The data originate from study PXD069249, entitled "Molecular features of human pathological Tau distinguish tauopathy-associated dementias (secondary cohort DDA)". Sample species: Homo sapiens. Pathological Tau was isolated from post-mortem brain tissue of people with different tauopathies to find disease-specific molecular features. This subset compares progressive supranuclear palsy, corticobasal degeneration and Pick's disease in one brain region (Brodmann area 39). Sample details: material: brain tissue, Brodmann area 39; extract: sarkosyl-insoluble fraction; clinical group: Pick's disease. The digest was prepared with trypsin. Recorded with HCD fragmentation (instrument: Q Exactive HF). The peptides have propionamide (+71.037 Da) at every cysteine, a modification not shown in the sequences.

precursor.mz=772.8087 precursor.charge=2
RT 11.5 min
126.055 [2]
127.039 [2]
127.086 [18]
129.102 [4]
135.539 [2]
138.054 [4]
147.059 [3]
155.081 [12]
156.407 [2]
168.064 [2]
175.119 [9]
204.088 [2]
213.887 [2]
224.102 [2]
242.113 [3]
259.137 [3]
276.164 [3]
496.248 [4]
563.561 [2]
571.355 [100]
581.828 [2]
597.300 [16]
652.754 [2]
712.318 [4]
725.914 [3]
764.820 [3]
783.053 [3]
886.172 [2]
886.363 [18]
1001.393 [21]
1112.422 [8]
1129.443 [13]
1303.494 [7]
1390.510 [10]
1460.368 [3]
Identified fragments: 1001.393 -> y8; 127.086 -> a2; 886.363 -> y7; 597.300 -> y5; 1129.443 -> y9; 155.081 -> b2; 1390.510 -> y11; 175.119 -> y1; 1112.422 -> y9-NH3; 1303.494 -> y10; 496.248 -> y4; 712.318 -> y6; 242.113 -> b3; 259.137 -> y2-NH3; 276.164 -> y2; 224.102 -> b3-H2O
Possible identities:
- GPSCQDCDTGYTR	very high
Mods: only the fixed ones; Precursor error: -0.2 ppm; Intensity explained: 51%; Cleavages seen: 10 of 12; Taxon: Homo sapiens